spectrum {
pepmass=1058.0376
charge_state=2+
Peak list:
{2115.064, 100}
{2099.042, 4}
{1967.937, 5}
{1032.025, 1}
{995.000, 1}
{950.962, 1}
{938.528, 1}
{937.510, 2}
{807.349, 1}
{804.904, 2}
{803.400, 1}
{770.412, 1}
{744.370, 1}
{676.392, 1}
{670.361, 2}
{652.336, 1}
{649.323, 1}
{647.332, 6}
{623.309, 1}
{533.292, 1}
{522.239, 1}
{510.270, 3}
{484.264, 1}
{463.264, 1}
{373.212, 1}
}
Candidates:
1. TLASHHPADFTPAVHASLDK - probable
PTMs: none
Elemental formula: C94H143N27O29
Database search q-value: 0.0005
Peptide ends: one end was not made by the enzyme
Order not fixed by the main ion series: T1-L2, A3-S4, A8-T11, P12-V14, A16-K20
Peak annotations: 2115.064: p, 647.332: b6, 510.270: b5, 937.510: y9, 670.361: y6, 373.212: b4, 803.400: y15++, 950.962: y18++, 652.336: y6-H2O, 533.292: y5, 744.370: b7

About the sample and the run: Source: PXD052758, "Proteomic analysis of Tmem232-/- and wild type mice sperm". Organism of origin: Mus musculus. Conditions of this sample: material: sperm from caudal epididymis; time: 8 weeks old; multiplexed genotypes: Tmem232 knockout and wild type. Protein cleavage by trypsin. Instrument = timsTOF Pro. Charge deconvolution was applied to those fragments whose charge was readable.